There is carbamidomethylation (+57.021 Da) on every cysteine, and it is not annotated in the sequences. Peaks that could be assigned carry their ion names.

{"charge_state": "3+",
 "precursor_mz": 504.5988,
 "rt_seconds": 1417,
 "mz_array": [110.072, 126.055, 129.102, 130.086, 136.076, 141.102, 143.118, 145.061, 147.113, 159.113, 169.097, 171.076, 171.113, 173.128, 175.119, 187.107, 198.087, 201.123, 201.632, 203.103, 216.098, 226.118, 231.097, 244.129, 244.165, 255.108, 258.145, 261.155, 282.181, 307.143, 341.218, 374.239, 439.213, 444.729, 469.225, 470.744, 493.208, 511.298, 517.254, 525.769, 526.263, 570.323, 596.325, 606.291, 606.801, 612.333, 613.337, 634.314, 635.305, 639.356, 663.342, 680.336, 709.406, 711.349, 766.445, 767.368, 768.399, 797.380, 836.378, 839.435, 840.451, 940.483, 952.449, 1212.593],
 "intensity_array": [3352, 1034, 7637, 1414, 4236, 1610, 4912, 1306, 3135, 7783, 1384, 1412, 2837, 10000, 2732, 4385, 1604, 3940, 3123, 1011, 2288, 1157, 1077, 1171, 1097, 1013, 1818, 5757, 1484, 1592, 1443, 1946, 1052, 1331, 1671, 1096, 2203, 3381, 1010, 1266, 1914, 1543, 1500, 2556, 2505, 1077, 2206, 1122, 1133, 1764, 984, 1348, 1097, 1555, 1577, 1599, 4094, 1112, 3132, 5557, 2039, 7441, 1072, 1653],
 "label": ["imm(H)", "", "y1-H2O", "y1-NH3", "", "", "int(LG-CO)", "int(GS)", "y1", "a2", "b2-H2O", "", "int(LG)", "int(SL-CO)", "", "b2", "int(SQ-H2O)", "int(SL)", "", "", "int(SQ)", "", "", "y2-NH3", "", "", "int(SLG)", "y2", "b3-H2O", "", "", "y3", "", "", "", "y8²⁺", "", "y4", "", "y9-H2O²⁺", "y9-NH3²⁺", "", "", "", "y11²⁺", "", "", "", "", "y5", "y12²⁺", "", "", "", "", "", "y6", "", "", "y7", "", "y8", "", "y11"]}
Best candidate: VSLGSQTAEQHINK
ID confidence: 99%
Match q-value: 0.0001
Precursor neutral mass: 1510.775 Da

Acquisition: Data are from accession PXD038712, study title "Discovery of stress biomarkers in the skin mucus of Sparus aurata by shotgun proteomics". The sample was prepared from Sparus aurata. Digested with trypsin. Note that the instrument was Q Exactive.